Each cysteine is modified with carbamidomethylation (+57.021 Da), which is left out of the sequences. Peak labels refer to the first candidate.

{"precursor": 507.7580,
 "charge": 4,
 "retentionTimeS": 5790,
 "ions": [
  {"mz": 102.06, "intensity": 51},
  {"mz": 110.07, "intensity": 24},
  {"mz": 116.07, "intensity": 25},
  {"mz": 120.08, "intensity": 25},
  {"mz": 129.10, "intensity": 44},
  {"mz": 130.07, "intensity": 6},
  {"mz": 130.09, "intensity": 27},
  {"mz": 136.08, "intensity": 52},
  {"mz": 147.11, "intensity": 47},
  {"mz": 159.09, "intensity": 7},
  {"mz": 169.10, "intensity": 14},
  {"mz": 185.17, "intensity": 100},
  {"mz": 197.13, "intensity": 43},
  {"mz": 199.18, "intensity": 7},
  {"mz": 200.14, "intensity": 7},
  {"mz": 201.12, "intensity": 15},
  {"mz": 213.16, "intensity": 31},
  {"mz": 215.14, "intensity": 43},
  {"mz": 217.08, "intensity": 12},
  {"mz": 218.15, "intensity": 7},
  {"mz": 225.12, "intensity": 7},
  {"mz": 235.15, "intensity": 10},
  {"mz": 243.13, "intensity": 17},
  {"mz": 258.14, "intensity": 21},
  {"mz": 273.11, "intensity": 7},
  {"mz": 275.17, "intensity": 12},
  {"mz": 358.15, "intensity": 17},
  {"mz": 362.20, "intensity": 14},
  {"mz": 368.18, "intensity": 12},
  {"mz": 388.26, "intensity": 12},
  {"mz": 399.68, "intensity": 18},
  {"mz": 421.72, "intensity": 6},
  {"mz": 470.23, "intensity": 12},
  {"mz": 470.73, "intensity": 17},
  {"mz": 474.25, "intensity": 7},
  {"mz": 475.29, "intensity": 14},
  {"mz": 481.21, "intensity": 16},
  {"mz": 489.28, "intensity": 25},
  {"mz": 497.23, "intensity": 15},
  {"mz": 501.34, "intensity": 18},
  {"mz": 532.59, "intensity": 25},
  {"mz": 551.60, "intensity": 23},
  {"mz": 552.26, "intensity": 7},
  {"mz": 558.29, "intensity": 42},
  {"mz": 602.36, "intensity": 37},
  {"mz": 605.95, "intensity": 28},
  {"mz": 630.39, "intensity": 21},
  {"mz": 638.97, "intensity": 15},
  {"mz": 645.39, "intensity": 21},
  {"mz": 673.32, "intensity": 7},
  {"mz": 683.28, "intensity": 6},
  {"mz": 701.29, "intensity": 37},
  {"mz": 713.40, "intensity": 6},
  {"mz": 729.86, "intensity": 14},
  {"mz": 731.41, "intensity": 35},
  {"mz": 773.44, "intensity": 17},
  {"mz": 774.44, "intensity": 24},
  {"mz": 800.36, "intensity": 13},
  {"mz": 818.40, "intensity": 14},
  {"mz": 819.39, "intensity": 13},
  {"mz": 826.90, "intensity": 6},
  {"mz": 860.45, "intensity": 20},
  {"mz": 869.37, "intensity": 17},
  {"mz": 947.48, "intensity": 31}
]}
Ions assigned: 147.11 y(1) +K, 489.28 y(4) +ERG, 602.36 y(5) +I, 731.41 y(6) +E, 860.45 y(7) +Q(deam), 947.48 y(8) +S, 474.25 y(8) 2+, 558.29 y(10) 2+ +PA, 673.32 y(12) 2+ +DD, 729.86 y(13) 2+ +L, 532.59 y(14) 3+ +H, 826.90 y(15) 2+ +G, 551.60 y(15) 3+, 605.95 y(16) 3+ +Y, 638.97 y(17) 3+ +V, 213.16 b(2) +IV, 129.10 y(1)-H2O, 130.09 y(1)-NH3, 713.40 y(6)-H2O, 421.72 y(7)-H2O 2+, 185.17 a(2), 169.10 int(PA), 215.14 int(EI-CO), 217.08 int(SQ(deam)), 225.12 int(EI-H2O), 243.13 int(EI), 358.15 int(YGH), 481.21 int(HLDD), 102.06 immonium E, 110.07 immonium H, 136.08 immonium Y
Assignment: IVYGHLDDPASQ(deam)EIERGK
Match confidence: secure, 99%
Mass error: +3.4 ppm
Intensity explained: 62%
Bonds covered: 13 of 17
From protein: Aconitate hydratase, mitochondrial (ACO2, Q99798)
Location: 69-86
Precursor neutral mass: 2027.003 Da
Residues whose order the peaks leave open: P9-A10, E15-G17

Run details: Sample origin: Homo sapiens. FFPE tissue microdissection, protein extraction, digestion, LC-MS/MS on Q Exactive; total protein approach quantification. Cleaved with trypsin. Precursor fragmentation: HCD.